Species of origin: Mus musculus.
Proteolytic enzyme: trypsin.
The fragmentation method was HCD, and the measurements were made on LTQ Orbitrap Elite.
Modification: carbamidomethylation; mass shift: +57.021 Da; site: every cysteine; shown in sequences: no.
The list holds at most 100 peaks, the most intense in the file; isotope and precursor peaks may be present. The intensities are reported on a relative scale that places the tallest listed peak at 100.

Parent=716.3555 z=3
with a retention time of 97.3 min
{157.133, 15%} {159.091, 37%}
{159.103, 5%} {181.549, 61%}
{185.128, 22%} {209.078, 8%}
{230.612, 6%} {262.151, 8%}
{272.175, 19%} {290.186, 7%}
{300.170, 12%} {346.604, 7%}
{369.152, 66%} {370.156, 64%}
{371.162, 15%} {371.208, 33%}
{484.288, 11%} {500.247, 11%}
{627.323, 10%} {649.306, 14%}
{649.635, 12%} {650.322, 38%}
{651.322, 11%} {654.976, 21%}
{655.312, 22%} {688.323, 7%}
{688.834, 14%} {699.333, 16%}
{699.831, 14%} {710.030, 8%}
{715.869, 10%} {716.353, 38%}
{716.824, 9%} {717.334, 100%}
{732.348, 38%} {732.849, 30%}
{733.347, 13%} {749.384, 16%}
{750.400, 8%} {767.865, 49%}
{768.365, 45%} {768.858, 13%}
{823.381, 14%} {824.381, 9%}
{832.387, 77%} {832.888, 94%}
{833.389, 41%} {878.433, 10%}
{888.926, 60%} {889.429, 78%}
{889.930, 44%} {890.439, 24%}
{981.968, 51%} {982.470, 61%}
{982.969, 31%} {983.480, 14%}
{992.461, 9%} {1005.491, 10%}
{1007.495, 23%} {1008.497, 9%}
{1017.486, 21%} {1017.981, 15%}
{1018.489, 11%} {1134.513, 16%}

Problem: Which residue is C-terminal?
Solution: Arginine, R.

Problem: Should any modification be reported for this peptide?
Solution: None to report.

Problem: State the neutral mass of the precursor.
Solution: 2146.045 Da, obtained as 3 × (m/z − 1.00728).

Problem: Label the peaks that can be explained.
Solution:
ion	m/z
a2	157.133
imm. W	159.091
b2	185.128
y2	262.151
int WL-CO	272.175
int WL	300.170
b3	371.208
b4	484.288
int AWLE	500.247
y11(2+)	688.834
prec(3+)	716.353
y12(2+)	732.348
y12(2+)+i	732.849
y12(2+)+2i	733.347
y13(2+)	767.865
y13(2+)+i	768.365
y14-H2O(2+)	823.381
y14(2+)	832.387
y14(2+)+i	832.888
y14(2+)+2i	833.389
y15(2+)	888.926
y15(2+)+i	889.429
y15(2+)+2i	889.930
y15(2+)+3i	890.439
y16(2+)	981.968
y16(2+)+i	982.470
y16(2+)+2i	982.969
y8	1005.491
y17(2+)	1017.486
y17(2+)+i	1017.981
y17(2+)+2i	1018.489

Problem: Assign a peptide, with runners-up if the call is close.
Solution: LAWLEASEIEDEEEKISR
Posterior probability: 0.99
Runners-up: -